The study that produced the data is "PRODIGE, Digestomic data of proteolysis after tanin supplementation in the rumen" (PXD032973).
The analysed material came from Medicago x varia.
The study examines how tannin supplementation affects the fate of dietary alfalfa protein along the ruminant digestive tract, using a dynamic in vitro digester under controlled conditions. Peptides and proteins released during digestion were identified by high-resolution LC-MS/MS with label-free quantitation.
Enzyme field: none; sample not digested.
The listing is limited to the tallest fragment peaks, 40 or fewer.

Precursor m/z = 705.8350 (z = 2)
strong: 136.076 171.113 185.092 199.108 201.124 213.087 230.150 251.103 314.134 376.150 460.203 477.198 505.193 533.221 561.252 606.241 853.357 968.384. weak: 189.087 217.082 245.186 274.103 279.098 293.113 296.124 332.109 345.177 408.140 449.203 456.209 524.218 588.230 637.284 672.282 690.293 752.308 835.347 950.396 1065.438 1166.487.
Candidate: TPDYETKDTDIL
Reliability: fairly confident, 95%
Calculated mass: 1409.6562 Da | Precursor error: -0.5 ppm | Explained intensity: 45% | Bond coverage: 5 of 11 | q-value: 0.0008 | Neutral mass: 1409.655 Da | Order not shown by the fragments: T1-P2, T6-D10
Assignments:
mz,ion
136.076,Y immonium
171.113,a2
199.108,b2
245.186,y2
296.124,b3-H2O
314.134,b3
332.109,int. DTD
345.177,int. TKD
376.150,int. PDY
408.140,int. DYE
449.203,a4
460.203,int. KDTD
477.198,b4
505.193,int. PDYE
588.230,b5-H2O
606.241,b5
1166.487,b10